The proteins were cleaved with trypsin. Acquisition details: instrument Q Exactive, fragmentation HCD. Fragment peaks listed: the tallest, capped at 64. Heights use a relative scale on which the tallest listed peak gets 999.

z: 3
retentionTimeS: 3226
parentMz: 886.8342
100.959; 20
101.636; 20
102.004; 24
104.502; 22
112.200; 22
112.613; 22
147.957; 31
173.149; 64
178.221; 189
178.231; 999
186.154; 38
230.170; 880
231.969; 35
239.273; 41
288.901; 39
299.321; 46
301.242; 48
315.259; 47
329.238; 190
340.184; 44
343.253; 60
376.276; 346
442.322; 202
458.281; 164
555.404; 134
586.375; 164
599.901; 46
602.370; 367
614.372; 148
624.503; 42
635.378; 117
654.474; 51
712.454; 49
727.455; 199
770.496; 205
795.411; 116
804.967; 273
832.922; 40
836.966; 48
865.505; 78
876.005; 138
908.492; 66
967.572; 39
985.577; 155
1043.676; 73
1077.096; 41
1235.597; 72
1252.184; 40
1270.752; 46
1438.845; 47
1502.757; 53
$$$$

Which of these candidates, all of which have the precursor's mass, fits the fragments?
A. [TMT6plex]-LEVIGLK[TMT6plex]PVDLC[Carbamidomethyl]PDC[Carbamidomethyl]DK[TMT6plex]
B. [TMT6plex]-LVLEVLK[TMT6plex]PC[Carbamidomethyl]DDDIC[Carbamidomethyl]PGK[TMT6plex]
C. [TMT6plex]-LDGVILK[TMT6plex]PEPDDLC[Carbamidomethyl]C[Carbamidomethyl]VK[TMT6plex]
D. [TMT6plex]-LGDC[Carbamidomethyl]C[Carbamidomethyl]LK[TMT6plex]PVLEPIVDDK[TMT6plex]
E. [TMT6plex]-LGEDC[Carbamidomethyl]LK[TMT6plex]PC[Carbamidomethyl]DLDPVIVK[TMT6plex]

C
Matched b and y ion counts: 2 for A, 4 for B, 11 for C, 2 for D and 2 for E.

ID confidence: very strong
Explained peaks: 230.170 [intact tag], 315.259 [a1], 343.253 [b1], 376.276 [y1], 458.281 [b2], 586.375 [a4], 614.372 [b4], 635.378 [y3], 712.454 [b9++], 727.455 [b5], 795.411 [y4], 876.005 [b12++], 908.492 [y5], 1235.597 [y8]